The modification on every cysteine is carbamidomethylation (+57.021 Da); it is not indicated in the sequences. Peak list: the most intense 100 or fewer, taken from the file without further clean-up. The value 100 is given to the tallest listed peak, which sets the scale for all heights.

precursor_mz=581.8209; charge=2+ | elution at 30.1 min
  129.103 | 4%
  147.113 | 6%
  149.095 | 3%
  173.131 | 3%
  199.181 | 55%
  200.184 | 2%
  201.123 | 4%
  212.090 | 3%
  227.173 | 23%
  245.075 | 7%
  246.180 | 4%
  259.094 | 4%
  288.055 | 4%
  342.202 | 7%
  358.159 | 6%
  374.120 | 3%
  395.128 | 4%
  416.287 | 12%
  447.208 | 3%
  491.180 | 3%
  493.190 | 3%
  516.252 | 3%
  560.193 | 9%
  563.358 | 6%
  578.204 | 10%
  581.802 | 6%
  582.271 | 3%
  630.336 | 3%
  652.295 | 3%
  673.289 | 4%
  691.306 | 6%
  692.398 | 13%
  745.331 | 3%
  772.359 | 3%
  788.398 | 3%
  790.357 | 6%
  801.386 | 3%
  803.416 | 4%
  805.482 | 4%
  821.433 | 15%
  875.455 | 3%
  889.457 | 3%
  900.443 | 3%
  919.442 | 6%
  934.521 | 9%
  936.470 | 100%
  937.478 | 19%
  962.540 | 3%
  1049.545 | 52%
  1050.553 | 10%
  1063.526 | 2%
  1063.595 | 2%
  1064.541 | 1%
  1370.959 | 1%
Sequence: ILDEEFGIVK (high, 99%)
Chemical formula: C54H87N11O17 | Mass error: -0.8 ppm | Bonds covered: 8 of 9 | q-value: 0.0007 | Protein match: glyceraldehyde-3-phosphate dehydrogenase (NADP(+)) (phosphorylating) (LOC101505130, A0A1S2Y813) | Protein positions: 324-333 | Taxon: Cicer arietinum | Order not fixed by the main ion series: G7-I8
Peak labels: 129.103 y1-H2O, 147.113 y1, 199.181 a2, 200.184 a2 13C, 227.173 b2, 245.075 internal DE, 246.180 y2, 259.094 internal EE, 342.202 b3, 358.159 internal LDE, 374.120 internal DEE, 416.287 y4, 563.358 y5, 692.398 y6, 803.416 y7-H2O, 821.433 y7, 919.442 y8-NH3, 936.470 y8, 937.478 y8 13C, 1049.545 y9, 1050.553 y9 13C

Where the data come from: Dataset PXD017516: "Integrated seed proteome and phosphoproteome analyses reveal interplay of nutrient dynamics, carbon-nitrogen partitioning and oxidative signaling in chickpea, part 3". The sample material stems from Cicer arietinum. Protease used: trypsin. Analysis was carried out on TripleTOF 6600.